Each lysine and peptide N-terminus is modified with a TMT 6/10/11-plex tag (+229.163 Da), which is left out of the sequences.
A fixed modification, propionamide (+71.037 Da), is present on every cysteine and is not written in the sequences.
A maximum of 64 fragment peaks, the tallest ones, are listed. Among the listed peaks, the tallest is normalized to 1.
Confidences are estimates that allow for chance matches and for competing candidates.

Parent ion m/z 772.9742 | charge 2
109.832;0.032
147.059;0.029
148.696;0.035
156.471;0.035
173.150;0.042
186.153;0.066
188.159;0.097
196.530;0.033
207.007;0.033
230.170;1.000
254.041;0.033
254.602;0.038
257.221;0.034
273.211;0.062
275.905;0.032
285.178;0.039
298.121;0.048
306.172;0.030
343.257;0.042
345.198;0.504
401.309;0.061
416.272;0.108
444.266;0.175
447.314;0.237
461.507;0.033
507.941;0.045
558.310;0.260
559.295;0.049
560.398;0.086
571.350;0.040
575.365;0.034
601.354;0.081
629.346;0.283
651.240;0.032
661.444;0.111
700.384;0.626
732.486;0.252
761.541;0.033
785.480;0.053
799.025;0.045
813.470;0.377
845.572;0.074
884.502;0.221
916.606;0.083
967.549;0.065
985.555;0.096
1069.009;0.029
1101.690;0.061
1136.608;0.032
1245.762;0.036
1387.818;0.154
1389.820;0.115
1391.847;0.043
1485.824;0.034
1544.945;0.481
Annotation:
* 661.444 = y4+
* 732.486 = y5+ +A
* 845.572 = y6+ +I
* 916.606 = y7+ +A
* 1101.690 = y9+ +NA
* 345.198 = b1+ +D
* 444.266 = b2+ +V
* 558.310 = b3+ +N
* 629.346 = b4+ +A
* 700.384 = b5+ +A
* 813.470 = b6+ +I
* 884.502 = b7+ +A
* 416.272 = a2+
* 601.354 = a4+
* 1544.945 = precursor+
* 230.170 = tag ion
Suggested sequence: DVNAAIAAIKT (confidence 0.99)
Modifications: only the fixed ones
Chemical formula: C63[13C]8H123N15[15N]2O20
Theoretical neutral mass: 1543.9339 Da
Precursor mass error: -0.1 ppm
Backbone bonds with an ion: 7 of 10
From protein: Tubulin alpha-4A chain (Tuba4a, P68368)
Protein positions: 327-337
Organism: Mus musculus
Measured neutral mass: 1543.934 Da
Termini: one end was not made by the enzyme
Order not shown by the fragments: A8-T11

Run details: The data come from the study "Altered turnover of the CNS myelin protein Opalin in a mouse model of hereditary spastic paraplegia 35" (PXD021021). Sample organism: Mus musculus. Sample conditions: material: brain myelin; mixed conditions: wild type and FA2H knockout at 6, 13 and 17 months. The protease used was trypsin. MS instrument: LTQ Orbitrap Velos. The software merged each recognised isotope cluster into one peak at charge 1.